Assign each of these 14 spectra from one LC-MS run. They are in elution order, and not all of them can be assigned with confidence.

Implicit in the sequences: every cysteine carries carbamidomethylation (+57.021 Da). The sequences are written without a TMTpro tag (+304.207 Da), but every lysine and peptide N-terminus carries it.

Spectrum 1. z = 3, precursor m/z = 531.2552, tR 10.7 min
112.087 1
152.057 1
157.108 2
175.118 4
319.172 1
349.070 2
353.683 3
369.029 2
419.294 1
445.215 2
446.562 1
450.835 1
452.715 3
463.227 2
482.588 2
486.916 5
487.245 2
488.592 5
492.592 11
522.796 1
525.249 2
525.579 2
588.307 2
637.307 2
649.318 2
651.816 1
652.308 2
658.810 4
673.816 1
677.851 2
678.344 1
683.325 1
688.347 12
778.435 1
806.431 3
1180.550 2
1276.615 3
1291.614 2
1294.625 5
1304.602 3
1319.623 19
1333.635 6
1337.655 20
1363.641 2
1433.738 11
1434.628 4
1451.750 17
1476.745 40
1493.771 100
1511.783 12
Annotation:
mz,ion
112.087,imm R-NH3
157.108,y(1)-H2O
175.118,y(1)
319.172,y(3)
445.215,y(5)-H2O
452.715,y(9)-H3PO4++
463.227,y(5)
525.249,parent-H2O+++
525.579,parent-NH3+++
588.307,b(8)-H3PO4++
688.347,y(7)-H3PO4
778.435,a(4)
806.431,b(4)
Proposed sequence: RESES[Phospho]RGSSGR
Posterior probability: 0.65
Lower-ranked matches: RESESRGS[Phospho]SGR (0.15); none of these (0.20)
The site of the modification is ambiguous.

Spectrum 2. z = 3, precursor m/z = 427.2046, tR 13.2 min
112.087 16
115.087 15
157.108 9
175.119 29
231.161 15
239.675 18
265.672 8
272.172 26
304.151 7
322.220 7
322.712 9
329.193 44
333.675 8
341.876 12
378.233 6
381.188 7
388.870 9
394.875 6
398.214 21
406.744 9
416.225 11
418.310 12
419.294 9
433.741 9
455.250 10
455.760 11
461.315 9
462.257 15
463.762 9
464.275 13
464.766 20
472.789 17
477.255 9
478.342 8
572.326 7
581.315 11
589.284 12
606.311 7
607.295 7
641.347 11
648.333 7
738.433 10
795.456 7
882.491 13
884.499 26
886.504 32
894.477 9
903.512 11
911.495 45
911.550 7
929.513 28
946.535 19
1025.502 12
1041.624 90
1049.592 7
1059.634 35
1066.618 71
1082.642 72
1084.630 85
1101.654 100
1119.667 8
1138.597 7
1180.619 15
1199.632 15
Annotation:
mz,ion
112.087,imm R-NH3
157.108,y(1)-H2O
175.119,y(1)
231.161,b(1)++
265.672,b(2)-H3PO4++
329.193,y(3)
398.214,y(4)-H3PO4
461.315,b(1)
Proposed sequence: RS[Phospho]RS[Phospho]PGR
Posterior probability: 0.90

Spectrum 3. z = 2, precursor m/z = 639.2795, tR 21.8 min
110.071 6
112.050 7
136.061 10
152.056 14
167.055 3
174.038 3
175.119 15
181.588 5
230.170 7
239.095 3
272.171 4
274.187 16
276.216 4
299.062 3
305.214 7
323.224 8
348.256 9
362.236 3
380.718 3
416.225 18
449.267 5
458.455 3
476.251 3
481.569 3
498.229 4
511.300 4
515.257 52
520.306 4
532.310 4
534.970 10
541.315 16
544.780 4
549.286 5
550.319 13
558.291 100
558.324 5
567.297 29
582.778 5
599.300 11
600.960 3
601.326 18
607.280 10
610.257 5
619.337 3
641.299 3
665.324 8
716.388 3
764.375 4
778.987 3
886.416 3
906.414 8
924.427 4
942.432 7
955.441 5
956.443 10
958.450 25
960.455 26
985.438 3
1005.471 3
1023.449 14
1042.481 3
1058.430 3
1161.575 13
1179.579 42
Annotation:
mz,ion
175.119,y(1)
305.214,cleaved tag
362.236,b(1)
449.267,b(2)
498.229,y(5)-NH3
515.257,y(5)
607.280,parent-CH4SO++
665.324,b(4)-H3PO4
1005.471,b(8)-H3PO4
Proposed sequence: GSM[Oxidation]S[Phospho]PGGER
Posterior probability: 0.90

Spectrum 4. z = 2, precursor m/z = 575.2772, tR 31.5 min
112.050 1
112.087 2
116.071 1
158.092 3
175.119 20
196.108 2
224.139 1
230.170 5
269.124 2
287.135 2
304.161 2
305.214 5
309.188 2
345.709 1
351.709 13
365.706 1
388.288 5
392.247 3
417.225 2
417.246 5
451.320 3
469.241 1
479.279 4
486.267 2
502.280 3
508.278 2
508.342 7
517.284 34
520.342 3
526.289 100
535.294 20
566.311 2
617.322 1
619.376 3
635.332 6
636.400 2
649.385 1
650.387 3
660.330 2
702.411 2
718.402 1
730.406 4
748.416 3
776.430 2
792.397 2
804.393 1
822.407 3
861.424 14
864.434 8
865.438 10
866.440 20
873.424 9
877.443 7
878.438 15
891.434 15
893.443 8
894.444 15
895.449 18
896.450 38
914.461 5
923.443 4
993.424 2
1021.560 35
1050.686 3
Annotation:
mz,ion
112.087,imm R-NH3
158.092,y(1)-NH3
175.119,y(1)
287.135,y(2)-NH3
304.161,y(2)
305.214,cleaved tag
392.247,b(1)
417.246,y(3)
479.279,b(2)
486.267,y(4)-H3PO4
526.289,parent-H3PO4++
566.311,b(3)
635.332,b(4)-H3PO4
660.330,y(6)-H3PO4
748.416,b(5)-H3PO4
Proposed sequence: SSSS[Phospho]LER
Posterior probability: 0.98

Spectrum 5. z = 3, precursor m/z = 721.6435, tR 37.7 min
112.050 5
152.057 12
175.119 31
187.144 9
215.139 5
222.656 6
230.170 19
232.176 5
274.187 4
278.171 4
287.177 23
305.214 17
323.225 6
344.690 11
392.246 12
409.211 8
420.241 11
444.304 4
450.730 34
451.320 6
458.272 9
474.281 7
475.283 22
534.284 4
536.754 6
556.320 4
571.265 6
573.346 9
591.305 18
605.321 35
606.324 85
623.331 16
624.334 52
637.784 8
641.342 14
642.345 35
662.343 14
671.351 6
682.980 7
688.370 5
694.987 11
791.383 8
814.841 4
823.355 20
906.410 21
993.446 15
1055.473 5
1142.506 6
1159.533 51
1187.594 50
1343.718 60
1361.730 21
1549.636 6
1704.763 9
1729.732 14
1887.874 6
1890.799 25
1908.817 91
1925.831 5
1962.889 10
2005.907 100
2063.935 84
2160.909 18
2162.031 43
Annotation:
mz,ion
175.119,y(1)
222.656,y(3)++
278.171,y(4)-H2O++
287.177,y(4)++
305.214,cleaved tag
344.690,y(5)++
392.246,a(1)
409.211,y(6)++
420.241,b(1)
444.304,y(3)
450.730,y(7)-H3PO4++
534.284,b(2)
536.754,y(9)-H3PO4++
556.320,y(4)-NH3
573.346,y(4)
591.305,b(3)
637.784,y(11)-H3PO4++
662.343,b(4)
671.351,y(5)-NH3
688.370,y(5)
791.383,b(5)
823.355,y(15)-H3PO4++
906.410,b(6)
993.446,b(7)
1159.533,y(10)-H3PO4
Proposed sequence: DNGAEDSGDT[Phospho]EDELRR
Posterior probability: 0.99

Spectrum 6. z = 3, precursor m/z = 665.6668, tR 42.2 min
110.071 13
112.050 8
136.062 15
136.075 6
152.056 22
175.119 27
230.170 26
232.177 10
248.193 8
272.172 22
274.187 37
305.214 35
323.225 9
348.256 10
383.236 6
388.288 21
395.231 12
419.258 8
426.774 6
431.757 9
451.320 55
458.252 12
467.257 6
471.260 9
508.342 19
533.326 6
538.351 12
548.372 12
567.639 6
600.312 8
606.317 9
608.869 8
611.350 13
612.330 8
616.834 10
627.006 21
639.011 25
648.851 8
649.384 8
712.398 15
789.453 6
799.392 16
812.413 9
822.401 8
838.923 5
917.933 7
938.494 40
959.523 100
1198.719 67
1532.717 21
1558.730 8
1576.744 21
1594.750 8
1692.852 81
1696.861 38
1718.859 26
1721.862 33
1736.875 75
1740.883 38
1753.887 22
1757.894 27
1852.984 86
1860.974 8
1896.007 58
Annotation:
mz,ion
305.214,cleaved tag
395.231,b(4)++
419.258,b(1)
451.320,y(1)
611.350,y(2)
712.398,y(3)
789.453,b(4)
938.494,y(5)
959.523,b(6)-H3PO4
1558.730,y(10)-H2O
1576.744,y(10)
Proposed sequence: NVRDTS[Phospho]PETCK
Posterior probability: 0.85
Lower-ranked matches: NVRDT[Phospho]SPETCK (0.15)
The site of the modification is ambiguous.

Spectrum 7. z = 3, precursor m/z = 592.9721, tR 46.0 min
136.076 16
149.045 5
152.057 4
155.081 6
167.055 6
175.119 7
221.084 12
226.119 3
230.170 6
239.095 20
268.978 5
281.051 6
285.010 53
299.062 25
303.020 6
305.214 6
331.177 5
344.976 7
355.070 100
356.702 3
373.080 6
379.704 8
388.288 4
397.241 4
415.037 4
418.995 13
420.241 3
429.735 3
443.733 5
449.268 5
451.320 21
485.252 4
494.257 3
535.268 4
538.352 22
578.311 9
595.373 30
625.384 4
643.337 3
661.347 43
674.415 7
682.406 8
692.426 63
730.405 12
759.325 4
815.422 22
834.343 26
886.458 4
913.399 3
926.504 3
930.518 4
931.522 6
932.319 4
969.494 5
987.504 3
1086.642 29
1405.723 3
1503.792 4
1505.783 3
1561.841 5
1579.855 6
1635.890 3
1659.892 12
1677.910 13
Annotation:
mz,ion
226.119,internal PGA
305.214,cleaved tag
397.241,y(5)++
449.268,b(2)
451.320,y(1)
538.352,y(2)
578.311,b(3)
595.373,y(3)
661.347,b(4)-H3PO4
674.415,y(4)-H2O
692.426,y(4)
759.325,b(4)
815.422,b(6)-H3PO4
886.458,b(7)-H3PO4
913.399,b(6)
987.504,b(8)-H3PO4
Proposed sequence: GSET[Phospho]PGATPGSK
Posterior probability: 0.99

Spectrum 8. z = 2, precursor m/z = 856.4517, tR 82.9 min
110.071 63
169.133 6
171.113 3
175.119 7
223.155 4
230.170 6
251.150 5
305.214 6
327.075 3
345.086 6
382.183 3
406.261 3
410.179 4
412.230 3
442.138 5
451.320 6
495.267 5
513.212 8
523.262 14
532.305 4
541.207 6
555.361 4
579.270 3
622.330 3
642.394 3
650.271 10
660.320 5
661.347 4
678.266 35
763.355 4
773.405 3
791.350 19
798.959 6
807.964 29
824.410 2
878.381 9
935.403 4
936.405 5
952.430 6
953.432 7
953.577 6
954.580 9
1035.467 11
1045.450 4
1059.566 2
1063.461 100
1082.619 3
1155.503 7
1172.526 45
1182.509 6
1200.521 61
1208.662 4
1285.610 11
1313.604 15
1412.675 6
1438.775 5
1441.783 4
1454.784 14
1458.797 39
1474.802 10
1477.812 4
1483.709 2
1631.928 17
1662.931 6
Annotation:
mz,ion
175.119,y(1)
305.214,cleaved tag
406.261,b(1)
532.305,b(3)-H3PO4
555.361,y(5)
642.394,y(6)
661.347,b(4)-H3PO4
953.577,y(9)
1059.566,b(8)-H3PO4
1082.619,y(10)
1208.662,y(12)-H3PO4
Proposed sequence: TGS[Phospho]EPTLSPALVR
Posterior probability: 0.90

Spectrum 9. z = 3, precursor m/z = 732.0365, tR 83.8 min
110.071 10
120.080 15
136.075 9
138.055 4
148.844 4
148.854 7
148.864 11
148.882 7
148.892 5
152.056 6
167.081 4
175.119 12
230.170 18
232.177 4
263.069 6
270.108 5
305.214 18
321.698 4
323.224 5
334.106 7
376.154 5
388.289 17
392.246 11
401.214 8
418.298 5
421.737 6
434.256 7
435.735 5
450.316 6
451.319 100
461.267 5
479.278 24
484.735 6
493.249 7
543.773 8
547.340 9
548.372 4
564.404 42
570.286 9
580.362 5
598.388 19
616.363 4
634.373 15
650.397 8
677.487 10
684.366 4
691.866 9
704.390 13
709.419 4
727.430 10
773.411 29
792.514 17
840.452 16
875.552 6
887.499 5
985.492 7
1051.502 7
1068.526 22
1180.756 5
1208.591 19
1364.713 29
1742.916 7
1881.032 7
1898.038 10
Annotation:
mz,ion
305.214,cleaved tag
334.106,internal AM[Oxidation]D
376.154,internal M[Oxidation]DL
392.246,b(1)
451.319,y(1)
461.267,b(2)-H2O
479.278,b(2)
564.404,y(2)
677.487,y(3)
704.390,b(4)
773.411,b(5)-H3PO4
792.514,y(4)
875.552,y(5)-CH4SO
985.492,b(7)-H3PO4
Proposed sequence: SSPQS[Phospho]PDTAM[Oxidation]DLLK
Posterior probability: 0.99

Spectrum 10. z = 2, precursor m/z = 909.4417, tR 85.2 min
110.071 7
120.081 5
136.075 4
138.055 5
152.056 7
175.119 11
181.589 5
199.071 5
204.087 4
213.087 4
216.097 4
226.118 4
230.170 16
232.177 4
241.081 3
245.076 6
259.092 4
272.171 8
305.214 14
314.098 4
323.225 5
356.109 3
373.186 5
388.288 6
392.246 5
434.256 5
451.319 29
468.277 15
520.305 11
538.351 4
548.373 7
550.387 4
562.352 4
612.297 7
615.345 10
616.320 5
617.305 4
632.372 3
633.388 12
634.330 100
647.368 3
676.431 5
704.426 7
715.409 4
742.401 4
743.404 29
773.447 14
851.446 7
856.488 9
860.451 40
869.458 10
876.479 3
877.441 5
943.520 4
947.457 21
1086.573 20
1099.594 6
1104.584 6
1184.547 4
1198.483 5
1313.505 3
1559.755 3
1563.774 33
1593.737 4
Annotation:
mz,ion
120.081,imm F
175.119,y(1)
213.087,internal DP
216.097,internal QS
305.214,cleaved tag
373.186,y(3)-NH3
392.246,b(1)
520.305,b(3)
616.320,y(5)-H2O
617.305,y(5)-NH3
633.388,b(4)
634.330,y(5)
676.431,a(5)
704.426,b(5)
773.447,b(6)-H3PO4
860.451,parent-H3PO4++
947.457,y(8)
1086.573,b(9)-H3PO4
1184.547,b(9)
Proposed sequence: SGALAS[Phospho]PTDPFQSR
Posterior probability: 0.99

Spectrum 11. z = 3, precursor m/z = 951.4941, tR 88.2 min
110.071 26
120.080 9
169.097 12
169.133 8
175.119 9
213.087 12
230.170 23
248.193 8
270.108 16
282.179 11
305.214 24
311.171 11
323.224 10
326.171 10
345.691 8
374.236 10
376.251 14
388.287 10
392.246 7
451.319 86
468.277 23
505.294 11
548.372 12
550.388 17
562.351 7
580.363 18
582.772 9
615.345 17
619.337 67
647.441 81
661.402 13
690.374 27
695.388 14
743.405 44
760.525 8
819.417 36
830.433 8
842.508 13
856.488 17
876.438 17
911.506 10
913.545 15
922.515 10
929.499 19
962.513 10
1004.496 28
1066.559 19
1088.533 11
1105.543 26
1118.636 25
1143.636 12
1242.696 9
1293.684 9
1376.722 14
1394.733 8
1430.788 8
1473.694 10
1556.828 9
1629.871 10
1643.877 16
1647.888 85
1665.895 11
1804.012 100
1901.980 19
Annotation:
mz,ion
110.071,imm H
305.214,cleaved tag
311.171,internal PNV
326.171,internal EPV
392.246,b(1)
451.319,y(1)
562.351,y(2)-H2O
580.363,y(2)
582.772,b(8)++
619.337,b(4)-H3PO4
695.388,y(3)
830.433,b(6)-H3PO4
922.515,y(5)
929.499,b(7)-H3PO4
1066.559,b(8)-H3PO4
1118.636,y(7)
1293.684,b(10)-H3PO4
1394.733,b(11)-H3PO4
Proposed sequence: SSS[Phospho]APNVHINTIEPVNIDEK
Posterior probability: 0.70
Lower-ranked matches: SS[Phospho]SAPNVHINTIEPVNIDEK (0.30)
The site of the modification is ambiguous.

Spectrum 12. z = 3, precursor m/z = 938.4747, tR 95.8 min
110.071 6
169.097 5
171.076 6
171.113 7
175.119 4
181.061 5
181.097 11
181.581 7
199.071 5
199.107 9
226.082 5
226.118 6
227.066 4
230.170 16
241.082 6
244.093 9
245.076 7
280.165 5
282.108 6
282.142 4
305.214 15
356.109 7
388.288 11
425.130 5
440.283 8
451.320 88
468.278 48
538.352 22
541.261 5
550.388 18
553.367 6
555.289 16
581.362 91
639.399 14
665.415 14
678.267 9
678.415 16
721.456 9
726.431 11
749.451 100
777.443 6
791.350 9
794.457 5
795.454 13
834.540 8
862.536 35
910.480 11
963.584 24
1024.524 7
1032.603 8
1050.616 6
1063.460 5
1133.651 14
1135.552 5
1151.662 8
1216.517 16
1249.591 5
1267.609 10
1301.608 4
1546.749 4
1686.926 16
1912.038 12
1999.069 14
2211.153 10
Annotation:
mz,ion
169.097,internal PA
171.113,internal TP-CO
181.097,internal TP-H2O
199.107,internal TP
226.082,internal NE-H2O
244.093,internal NE
305.214,cleaved tag
440.283,a(1)
451.320,y(1)
468.278,b(1)
538.352,y(2)
541.261,internal PTVNE
553.367,a(2)
581.362,b(2)
639.399,y(3)
678.415,b(3)
721.456,a(4)
726.431,y(4)
749.451,b(4)
795.454,y(5)-H3PO4
834.540,a(5)
862.536,b(5)
910.480,y(6)-H3PO4
963.584,b(6)
1024.524,y(7)-H3PO4
1032.603,b(7)-H2O
1050.616,b(7)
1133.651,b(8)-H2O
1151.662,b(8)
1267.609,y(9)-H3PO4
Proposed sequence: YLPAITSTPTVNENDS[Phospho]STSK
Posterior probability: 0.95
Lower-ranked matches: YLPAITSTPTVNENDSS[Phospho]TSK (0.05)
The site of the modification is ambiguous.

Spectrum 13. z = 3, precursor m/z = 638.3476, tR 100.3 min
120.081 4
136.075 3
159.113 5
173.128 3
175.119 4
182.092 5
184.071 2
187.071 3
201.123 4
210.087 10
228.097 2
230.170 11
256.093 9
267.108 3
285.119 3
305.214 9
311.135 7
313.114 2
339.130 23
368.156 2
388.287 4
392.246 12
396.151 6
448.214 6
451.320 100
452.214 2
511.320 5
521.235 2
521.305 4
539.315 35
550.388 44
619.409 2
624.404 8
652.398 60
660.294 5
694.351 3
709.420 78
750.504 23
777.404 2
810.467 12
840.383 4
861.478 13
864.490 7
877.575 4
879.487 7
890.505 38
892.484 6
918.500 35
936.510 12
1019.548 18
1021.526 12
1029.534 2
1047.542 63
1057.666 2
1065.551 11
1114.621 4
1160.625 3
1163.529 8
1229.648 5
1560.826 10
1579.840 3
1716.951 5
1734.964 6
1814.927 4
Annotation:
mz,ion
120.081,imm F
173.128,internal LS-CO
187.071,internal GE
201.123,internal LS
305.214,cleaved tag
392.246,b(1)
451.320,y(1)
511.320,a(2)
521.305,b(2)-H2O
539.315,b(2)
550.388,y(2)
619.409,y(3)-H2O
624.404,a(3)
652.398,b(3)
709.420,b(4)
750.504,y(4)
810.467,b(5)
879.487,b(6)-H3PO4
936.510,b(7)-H3PO4
1065.551,b(8)-H3PO4
1163.529,b(8)
Proposed sequence: SFLGTS[Phospho]GELSVK
Posterior probability: 0.98

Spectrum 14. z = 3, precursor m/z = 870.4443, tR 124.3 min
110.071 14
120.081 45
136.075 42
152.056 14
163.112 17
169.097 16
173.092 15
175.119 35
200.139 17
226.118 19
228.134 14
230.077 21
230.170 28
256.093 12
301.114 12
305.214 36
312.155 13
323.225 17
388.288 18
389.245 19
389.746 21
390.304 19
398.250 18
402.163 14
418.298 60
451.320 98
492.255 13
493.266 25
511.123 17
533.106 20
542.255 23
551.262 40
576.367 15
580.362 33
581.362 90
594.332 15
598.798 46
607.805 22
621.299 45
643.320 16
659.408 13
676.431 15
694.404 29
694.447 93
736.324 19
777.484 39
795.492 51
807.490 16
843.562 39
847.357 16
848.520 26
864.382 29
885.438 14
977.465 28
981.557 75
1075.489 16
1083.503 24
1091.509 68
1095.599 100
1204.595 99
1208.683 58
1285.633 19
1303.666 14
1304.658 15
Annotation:
mz,ion
120.081,imm F
136.075,imm Y
173.092,internal TA
175.119,y(1)
200.139,internal NL-CO
228.134,internal NL
230.077,internal DN
301.114,internal ADN
305.214,cleaved tag
390.304,a(1)
402.163,internal TADN
418.298,b(1)
492.255,y(4)-H3PO4
581.362,b(2)
621.299,y(5)-H3PO4
676.431,b(3)-H2O
694.447,b(3)
736.324,y(6)-H3PO4
777.484,b(4)-H2O
795.492,b(4)
848.520,b(5)-H2O
864.382,y(7)-H3PO4
977.465,y(8)-H3PO4
981.557,b(6)
1091.509,y(9)-H3PO4
1095.599,b(7)
1204.595,y(10)-H3PO4
1208.683,b(8)
1303.666,y(11)-H3PO4
1304.658,y(11)-H3PO4 isotope
Proposed sequence: IYLTADNLVLNLQDES[Phospho]FTR
Posterior probability: 0.65
Lower-ranked matches: IYLTADNLVLNLQDESFT[Phospho]R (0.35)
The site of the modification is ambiguous.

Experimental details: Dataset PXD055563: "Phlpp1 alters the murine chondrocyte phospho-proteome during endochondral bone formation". The sample analysed here came from Mus musculus. The sample: material: chondrocytes; extract: phosphopeptide enriched (Fe-NTA); fraction: 05. Protease: trypsin. Note that the instrument was Orbitrap Fusion Lumos.